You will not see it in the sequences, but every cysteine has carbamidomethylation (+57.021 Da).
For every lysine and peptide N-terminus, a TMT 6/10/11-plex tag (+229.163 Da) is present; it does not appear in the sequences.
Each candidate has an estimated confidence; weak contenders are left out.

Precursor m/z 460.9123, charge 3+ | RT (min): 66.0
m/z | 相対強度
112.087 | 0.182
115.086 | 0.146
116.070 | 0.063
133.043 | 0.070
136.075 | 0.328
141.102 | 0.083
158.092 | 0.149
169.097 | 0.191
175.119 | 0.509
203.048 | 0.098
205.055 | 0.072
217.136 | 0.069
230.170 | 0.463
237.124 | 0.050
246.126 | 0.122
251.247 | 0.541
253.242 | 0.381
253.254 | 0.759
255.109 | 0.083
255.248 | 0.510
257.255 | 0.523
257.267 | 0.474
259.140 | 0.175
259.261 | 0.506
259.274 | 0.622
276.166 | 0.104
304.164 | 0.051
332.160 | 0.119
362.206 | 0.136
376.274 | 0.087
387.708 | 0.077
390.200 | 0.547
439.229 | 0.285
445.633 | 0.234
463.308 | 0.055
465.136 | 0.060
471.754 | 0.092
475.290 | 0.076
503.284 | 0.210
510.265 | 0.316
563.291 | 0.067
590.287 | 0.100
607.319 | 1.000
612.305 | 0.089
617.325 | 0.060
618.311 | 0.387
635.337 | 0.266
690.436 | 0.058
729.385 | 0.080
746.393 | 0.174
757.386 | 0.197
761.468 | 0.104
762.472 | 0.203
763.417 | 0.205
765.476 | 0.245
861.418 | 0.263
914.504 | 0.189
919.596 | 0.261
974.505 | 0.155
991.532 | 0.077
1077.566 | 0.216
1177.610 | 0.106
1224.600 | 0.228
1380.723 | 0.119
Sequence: CLDRPAYTR
Confidence: 99%
Modifications: only the fixed ones; Formula: C56[13C]4H98N17[15N]O17S; Mass error: -2.3 ppm; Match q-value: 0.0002; Precursor neutral mass: 1379.715 Da
Peak assignments:
  112.087 R-NH3 immonium
  133.043 C(cam) immonium
  136.075 Y immonium
  158.092 y1-NH3
  175.119 y1
  230.170 intact tag
  259.140 y2-NH3
  276.166 y2
  304.164 y5(2+)
  332.160 int(PAY)
  362.206 a1
  387.708 b4(2+)
  390.200 b1
  439.229 y3
  471.754 b6(2+)
  475.290 a2
  503.284 b2
  510.265 y4
  590.287 y5-NH3
  607.319 y5
  618.311 b3
  746.393 y6-NH3
  757.386 b4-NH3
  763.417 y6
  861.418 y7-NH3
  974.505 y8-NH3
  991.532 y8
  1380.723 prec

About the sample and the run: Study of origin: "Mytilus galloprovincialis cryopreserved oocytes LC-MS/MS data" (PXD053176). This sample is of Mytilus galloprovincialis origin. The sample: material: oocytes; multiplexed conditions: seawater control, DMSO 1.5 M, ethylene glycol 1.5 M, each cryoprotectant with flash freezing or monitored slow freezing; fraction: 5. The digestion used trypsin. For these measurements the instrument was LTQ Orbitrap Elite.